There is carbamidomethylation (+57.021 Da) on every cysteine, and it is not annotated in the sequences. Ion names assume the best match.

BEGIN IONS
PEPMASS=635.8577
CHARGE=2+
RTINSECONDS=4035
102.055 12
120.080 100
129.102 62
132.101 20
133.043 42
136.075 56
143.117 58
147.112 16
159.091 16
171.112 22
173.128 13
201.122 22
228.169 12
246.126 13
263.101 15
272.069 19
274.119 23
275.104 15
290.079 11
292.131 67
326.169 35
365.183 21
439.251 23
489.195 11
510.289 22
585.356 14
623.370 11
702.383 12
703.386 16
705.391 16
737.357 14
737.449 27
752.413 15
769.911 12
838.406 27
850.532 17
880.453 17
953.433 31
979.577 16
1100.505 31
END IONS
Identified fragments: 102.055 immonium E | 132.101 y_1 | 133.043 immonium C(cam) | 228.169 b_2 | 274.119 y_2-H2O | 292.131 y_2 | 737.449 b_7 | 850.532 b_8 | 979.577 b_9
Suggested sequence: KVPLDIALECL
Est. probability: 0.99
Mods: only the fixed ones; Elemental formula: C57H99N13O17S; Calculated mass: 1269.7003 Da; Mass error: +0.5 ppm; Explained intensity: 23%; Backbone bonds with an ion: 5 of 10; Protein match: Tektin (LOC116303882, A0A6P8IQK1); Location: 107-117; Observed mass: 1269.701 Da; Residues whose order the peaks leave open: K1-V2, P3-A7

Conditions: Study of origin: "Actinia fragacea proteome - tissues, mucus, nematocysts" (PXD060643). Sampled organism(s): Actinia fragacea. Experimental condition: extract: SDT buffer protein extract, trypsin digest. Proteolysis: trypsin. Measured on Q Exactive HF (HCD).